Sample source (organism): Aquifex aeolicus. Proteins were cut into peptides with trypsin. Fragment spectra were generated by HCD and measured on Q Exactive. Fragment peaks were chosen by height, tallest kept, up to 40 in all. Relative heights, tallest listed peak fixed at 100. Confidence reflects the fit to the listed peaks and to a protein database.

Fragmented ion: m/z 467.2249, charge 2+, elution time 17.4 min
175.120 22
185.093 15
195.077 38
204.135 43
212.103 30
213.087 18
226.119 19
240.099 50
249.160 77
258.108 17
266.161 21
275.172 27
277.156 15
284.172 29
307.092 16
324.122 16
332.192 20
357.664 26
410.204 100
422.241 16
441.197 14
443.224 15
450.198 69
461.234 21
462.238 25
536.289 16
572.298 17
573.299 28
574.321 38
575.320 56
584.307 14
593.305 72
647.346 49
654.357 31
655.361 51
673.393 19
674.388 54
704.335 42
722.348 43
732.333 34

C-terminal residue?
K, lysine.

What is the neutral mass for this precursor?
The m/z less the proton mass (1.00728), all multiplied by 2, is 932.435 Da.

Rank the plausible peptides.
NPEGNFAGK
Reliability: 0.99

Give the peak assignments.
195.077: b(2)-NH3 | 204.135: y(2) | 212.103: b(2) | 275.172: y(3) | 324.122: b(3)-NH3 | 410.204: y(8)^2 | 422.241: y(4) | 536.289: y(5) | 593.305: y(6) | 704.335: y(7)-H2O | 722.348: y(7)
Probably mixed in: EQVLENAK, 2+, precursor 465.75. Ions: 258.108: b(2) | 332.192: y(3) | 461.234: y(4) | 574.321: y(5) | 673.393: y(6)